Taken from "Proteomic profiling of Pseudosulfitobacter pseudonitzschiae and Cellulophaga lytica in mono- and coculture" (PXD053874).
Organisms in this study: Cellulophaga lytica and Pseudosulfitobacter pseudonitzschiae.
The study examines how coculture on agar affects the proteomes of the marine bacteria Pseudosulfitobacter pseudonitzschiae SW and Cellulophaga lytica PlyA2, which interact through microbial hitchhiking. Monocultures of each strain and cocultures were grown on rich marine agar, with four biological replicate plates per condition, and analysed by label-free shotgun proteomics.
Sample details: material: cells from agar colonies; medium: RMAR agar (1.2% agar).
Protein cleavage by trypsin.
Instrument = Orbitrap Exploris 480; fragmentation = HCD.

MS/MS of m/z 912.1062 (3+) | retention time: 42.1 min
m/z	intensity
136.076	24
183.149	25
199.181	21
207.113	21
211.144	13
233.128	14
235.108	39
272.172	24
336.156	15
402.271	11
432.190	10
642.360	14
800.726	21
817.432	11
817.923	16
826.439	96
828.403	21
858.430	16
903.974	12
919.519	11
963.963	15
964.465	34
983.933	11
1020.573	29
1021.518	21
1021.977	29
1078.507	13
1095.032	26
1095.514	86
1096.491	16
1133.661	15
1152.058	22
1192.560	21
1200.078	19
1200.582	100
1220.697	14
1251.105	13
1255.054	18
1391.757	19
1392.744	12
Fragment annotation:
* 272.17 = y2
* 642.36 = y6
* 858.43 = y8
* 1192.56 = y11
* 963.96 = y18++
* 1200.08 = y22++
* 235.11 = b2
* 336.16 = b3
* 207.11 = a2
* 136.08 = immonium Y
* 964.47 = y18++ isotope
Ranked matches: {"YATPIFDGATLEQINGYTDEAGIPR plus a sodium ion in place of a proton (+21.982 Da), site not determined": 0.40}